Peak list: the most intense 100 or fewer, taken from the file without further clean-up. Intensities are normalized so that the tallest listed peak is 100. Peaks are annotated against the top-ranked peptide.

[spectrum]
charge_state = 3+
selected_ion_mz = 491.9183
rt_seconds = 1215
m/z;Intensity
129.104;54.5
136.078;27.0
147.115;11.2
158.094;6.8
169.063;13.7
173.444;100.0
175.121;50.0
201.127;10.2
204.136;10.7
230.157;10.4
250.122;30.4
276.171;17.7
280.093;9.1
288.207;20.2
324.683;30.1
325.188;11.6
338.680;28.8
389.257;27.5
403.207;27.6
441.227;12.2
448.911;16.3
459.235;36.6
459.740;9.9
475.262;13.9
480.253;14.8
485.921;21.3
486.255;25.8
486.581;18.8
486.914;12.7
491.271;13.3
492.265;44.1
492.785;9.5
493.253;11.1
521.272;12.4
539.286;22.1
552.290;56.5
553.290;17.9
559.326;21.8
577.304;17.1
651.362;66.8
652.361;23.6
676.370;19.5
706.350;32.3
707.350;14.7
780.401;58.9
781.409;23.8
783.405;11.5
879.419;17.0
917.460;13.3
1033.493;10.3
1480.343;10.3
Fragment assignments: 175.121 -> y1 +R, 276.171 -> y2 +T, 389.257 -> y3 +I, 552.290 -> y4 +M[+31.9898], 651.362 -> y5 +V, 780.401 -> y6 +E, 917.460 -> y7 +H, 459.235 -> y7 2+, 448.911 -> y11 3+, 158.094 -> y1-NH3, 169.063 -> b2-H2O, 539.286 -> b5-H2O, 338.680 -> b6-H2O 2+, 403.207 -> b7-H2O 2+, 485.921 -> p-H2O 3+, 486.255 -> p-NH3 3+, 459.740 -> y7 2+ 13C, 553.290 -> y4 13C, 652.361 -> y5 13C, 781.409 -> y6 13C
Match: EGEKIHEVM[+31.9898]ITR (90%)
Modified residues: dioxidation on M9
Molecular formula: C61H104N18O22S
Precursor mass error: +2.5 ppm
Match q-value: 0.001
Protein: UDP-N-acetylglucosamine 4,6-dehydratase (pseB, D5RFG3)
Species: Fusobacterium nucleatum

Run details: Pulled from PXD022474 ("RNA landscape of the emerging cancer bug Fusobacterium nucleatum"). The sample was obtained from Fusobacterium nucleatum subsp. nucleatum ATCC 23726. Conditions of this sample: strain: ATCC 23726. Enzymatic digestion was performed using trypsin. Instrument: Orbitrap Fusion; fragmentation: HCD.